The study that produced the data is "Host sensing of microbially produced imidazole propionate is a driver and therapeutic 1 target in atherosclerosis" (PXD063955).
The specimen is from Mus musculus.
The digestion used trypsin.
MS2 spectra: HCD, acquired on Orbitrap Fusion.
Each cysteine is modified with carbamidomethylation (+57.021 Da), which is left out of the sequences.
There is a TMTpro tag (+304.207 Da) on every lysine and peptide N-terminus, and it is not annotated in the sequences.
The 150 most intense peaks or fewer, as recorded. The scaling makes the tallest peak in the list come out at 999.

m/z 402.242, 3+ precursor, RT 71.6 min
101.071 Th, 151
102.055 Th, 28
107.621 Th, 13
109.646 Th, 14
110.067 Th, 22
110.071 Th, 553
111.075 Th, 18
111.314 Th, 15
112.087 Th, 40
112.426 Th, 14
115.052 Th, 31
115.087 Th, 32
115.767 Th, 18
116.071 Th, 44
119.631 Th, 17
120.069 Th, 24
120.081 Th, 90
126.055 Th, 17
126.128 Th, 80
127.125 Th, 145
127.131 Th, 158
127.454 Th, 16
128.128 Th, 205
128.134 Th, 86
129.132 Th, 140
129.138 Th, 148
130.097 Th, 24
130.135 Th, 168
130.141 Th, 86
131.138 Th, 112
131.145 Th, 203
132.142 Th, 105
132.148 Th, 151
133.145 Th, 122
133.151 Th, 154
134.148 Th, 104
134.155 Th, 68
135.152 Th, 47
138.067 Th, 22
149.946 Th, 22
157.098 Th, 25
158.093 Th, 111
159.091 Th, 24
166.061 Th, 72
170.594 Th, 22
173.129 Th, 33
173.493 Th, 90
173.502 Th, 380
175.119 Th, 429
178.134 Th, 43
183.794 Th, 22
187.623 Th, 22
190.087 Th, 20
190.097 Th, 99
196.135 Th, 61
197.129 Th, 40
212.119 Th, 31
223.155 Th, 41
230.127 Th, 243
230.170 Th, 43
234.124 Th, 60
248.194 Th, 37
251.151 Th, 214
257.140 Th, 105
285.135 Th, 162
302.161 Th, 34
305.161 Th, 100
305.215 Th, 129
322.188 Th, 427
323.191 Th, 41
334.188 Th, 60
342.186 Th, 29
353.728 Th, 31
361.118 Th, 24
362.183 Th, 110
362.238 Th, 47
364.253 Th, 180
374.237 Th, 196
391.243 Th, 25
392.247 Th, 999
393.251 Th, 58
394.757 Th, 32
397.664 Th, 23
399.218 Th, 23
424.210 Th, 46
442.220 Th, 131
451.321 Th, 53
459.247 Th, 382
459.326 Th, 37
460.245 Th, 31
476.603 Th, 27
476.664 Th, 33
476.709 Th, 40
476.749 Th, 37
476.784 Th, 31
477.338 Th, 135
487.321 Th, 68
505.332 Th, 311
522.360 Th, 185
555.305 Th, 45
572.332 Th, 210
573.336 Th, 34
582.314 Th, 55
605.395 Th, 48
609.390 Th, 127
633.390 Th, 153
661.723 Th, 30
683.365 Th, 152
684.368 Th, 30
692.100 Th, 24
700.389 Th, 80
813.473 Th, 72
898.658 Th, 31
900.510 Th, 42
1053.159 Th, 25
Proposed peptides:
#1 SLQLHFR | 99%
Modifications: only the fixed ones
Calculated monoisotopic mass: 1203.7049 Da
Intensity explained: 74%
Bond coverage: 6 of 6
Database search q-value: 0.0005
Protein: Integrin alpha-5 (Itga5, P11688)
Taxon: Mus musculus
Observed mass: 1203.704 Da
Residues whose order the peaks leave open: none
Interpreted peaks:
m/z 101.071: imm(Q)
m/z 110.071: imm(H)
m/z 111.075: imm(H) iso1
m/z 112.087: imm(R-17)
m/z 120.081: imm(F)
m/z 126.128: reporter
m/z 127.125: reporter
m/z 127.131: reporter
m/z 128.128: reporter
m/z 128.134: reporter
m/z 129.132: reporter
m/z 129.138: reporter
m/z 130.135: reporter
m/z 130.141: reporter
m/z 131.138: reporter
m/z 131.145: reporter
m/z 132.142: reporter
m/z 132.148: reporter
m/z 133.145: reporter
m/z 133.151: reporter
m/z 134.148: reporter
m/z 134.155: reporter
m/z 135.152: reporter
m/z 158.093: y1-17
m/z 175.119: y1
m/z 223.155: int LH-28
m/z 230.127: y3(2+)
m/z 251.151: int LH
m/z 257.140: int HF-28
m/z 285.135: int HF
m/z 305.161: y2-17
m/z 305.215: cleaved tag
m/z 322.188: y2
m/z 323.191: y2 iso1
m/z 342.186: y5-17(2+)
m/z 364.253: a1
m/z 392.247: b1
m/z 393.251: b1 iso1
m/z 442.220: y3-17
m/z 459.247: y3
m/z 477.338: a2
m/z 487.321: b2-18
m/z 505.332: b2
m/z 555.305: y4-17
m/z 572.332: y4
m/z 573.336: y4 iso1
m/z 605.395: a3
m/z 633.390: b3
m/z 683.365: y5-17
m/z 684.368: y5-17 iso1
m/z 700.389: y5
m/z 813.473: y6